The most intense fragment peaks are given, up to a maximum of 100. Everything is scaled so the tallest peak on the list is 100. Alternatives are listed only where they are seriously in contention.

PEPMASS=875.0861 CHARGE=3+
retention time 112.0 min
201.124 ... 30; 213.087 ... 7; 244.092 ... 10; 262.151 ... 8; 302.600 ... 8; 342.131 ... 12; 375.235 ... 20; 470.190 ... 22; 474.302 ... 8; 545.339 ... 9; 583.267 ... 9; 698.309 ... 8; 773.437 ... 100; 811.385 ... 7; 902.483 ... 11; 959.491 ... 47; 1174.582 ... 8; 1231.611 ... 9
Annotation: 262.151 (y2) | 375.235 (y3) | 474.302 (y4) | 545.339 (y5) | 773.437 (y7) | 902.483 (y8) | 959.491 (y9) | 1174.582 (y11) | 1231.611 (y12) | 698.309 (b6) | 811.385 (b7) | 201.124 (a2) | 213.087 (internal-PD) | 342.131 (internal-PDE) | 470.190 (internal-PDEQ)
First choice: DLPDEQIVYMSTGSQGEPMAVLSR
P(correct): 90%
Alternative assignments: n/a
PTMs: none
Theoretical neutral mass: 2622.2306 Da
Explained intensity: 92%
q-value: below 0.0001
Precursor neutral mass: 2622.236 Da
Order not fixed by the main ion series: D1-Q6, V8-T12, S14-Q15, P18-M19, S23-R24

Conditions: The sample under study is from Microbacterium sp. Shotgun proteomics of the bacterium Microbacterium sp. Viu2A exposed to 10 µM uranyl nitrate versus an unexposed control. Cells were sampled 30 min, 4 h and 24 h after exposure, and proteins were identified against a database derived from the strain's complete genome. The sample: strain: Viu2A. Protein digestion was performed with trypsin. Instrument = Q Exactive HF.